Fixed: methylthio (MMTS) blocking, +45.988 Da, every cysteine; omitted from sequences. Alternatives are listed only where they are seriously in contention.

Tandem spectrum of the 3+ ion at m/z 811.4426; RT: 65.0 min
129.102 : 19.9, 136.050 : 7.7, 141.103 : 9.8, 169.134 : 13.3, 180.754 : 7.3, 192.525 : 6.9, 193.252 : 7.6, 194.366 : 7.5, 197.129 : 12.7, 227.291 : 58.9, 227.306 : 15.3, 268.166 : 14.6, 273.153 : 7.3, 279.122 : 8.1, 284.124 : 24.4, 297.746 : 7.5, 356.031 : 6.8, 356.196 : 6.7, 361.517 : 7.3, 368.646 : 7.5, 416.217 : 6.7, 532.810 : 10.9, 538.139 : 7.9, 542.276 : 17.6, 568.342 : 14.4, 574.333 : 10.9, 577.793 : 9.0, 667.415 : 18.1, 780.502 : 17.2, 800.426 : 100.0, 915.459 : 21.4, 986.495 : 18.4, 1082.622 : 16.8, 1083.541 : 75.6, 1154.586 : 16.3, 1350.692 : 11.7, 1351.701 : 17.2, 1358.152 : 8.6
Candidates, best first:
1) SGKPVVVITNSPVAPADPEVSNVR [0.90]
Elemental formula: C106H178N30O35 | Calculated mass: 2431.3071 Da | Explained intensity: 69% | Neutral mass: 2431.306 Da
Annotated peaks: {"internal PV-28": 169.134, "internal PV": 197.129, "internal PVA": 268.166, "b3": 273.153, "internal PAD": 284.124, "internal ITNS": 416.217, "b11-18^2": 532.810, "y10^2": 542.276, "b6": 568.342, "y5": 574.333, "y11^2": 577.793, "b7": 667.415, "b8": 780.502, "y7": 800.426, "y8": 915.459, "y9": 986.495, "b11": 1082.622, "y10": 1083.541, "y11": 1154.586, "y13": 1350.692, "y13+i": 1351.701}

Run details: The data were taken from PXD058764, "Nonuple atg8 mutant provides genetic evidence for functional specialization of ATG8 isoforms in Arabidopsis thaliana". This sample is of Arabidopsis thaliana origin. Conditions of this sample: strain: Col-0; material: seedlings, 7-day-old; extract: streptavidin pull-down of biotinylated proteins, on-bead trypsin digest. The digest was prepared with trypsin. MS instrument: Orbitrap Exploris 480 | fragmentation: HCD.